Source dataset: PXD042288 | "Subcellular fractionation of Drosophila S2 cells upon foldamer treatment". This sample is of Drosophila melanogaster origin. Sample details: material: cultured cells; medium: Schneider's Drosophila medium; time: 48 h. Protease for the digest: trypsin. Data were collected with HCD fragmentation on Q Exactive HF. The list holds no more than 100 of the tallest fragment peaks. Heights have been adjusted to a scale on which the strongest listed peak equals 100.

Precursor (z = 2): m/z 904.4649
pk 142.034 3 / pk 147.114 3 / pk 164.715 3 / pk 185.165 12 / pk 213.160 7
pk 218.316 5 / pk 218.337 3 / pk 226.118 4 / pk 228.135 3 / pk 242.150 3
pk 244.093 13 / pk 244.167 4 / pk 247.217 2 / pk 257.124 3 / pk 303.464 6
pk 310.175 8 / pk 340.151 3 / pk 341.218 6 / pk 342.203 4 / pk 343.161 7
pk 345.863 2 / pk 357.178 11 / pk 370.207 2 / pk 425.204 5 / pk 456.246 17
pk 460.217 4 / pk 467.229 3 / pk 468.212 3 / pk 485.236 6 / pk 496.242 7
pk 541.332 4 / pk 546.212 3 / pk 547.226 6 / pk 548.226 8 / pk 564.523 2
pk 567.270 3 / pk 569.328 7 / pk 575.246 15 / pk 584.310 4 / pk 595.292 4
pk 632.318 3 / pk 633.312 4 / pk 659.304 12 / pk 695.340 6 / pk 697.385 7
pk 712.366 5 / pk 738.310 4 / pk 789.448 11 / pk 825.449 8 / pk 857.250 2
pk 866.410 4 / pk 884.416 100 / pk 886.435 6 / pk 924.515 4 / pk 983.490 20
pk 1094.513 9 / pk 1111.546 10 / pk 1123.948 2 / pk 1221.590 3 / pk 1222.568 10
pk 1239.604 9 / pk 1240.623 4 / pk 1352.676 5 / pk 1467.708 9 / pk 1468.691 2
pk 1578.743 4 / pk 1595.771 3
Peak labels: 147.114 (y1 +K) | 310.175 (y2 +Y) | 425.204 (y3 +D) | 496.242 (y4 +A) | 659.304 (y5 +Y) | 884.416 (y7 +PQ) | 983.490 (y8 +V) | 1111.546 (y9 +Q) | 1239.604 (y10 +Q) | 1352.676 (y11 +L) | 1467.708 (y12 +D) | 1595.771 (y13 +Q) | 213.160 (b2 +IV) | 341.218 (b3 +Q) | 456.246 (b4 +D) | 569.328 (b5 +L) | 697.385 (b6 +Q) | 825.449 (b7 +Q) | 924.515 (b8 +V) | 866.410 (y7-H2O) | 1094.513 (y9-NH3) | 1221.590 (y10-H2O) | 1222.568 (y10-NH3) | 1578.743 (y13-NH3) | 185.165 (a2) | 541.332 (a5) | 226.118 (internal-PQ) | 228.135 (internal-VQ) | 242.150 (internal-LQ) | 244.093 (internal-QD) | 257.124 (internal-QQ) | 343.161 (internal-VQD) | 357.178 (internal-QDL) | 370.207 (internal-LQQ) | 460.217 (internal-PQYA) | 485.236 (internal-QDLQ) | 575.246 (internal-PQYAD) | 738.310 (internal-PQYADY)
Proposed peptide: IVQDLQQVPQYADYK
Certainty: confident
Modified residues: none
Chemical formula: C82H126N20O26
Bond coverage: 12 of 14
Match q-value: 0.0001
Precursor neutral mass: 1806.915 Da
Residues the ladder does not order: I1-V2, P9-Q10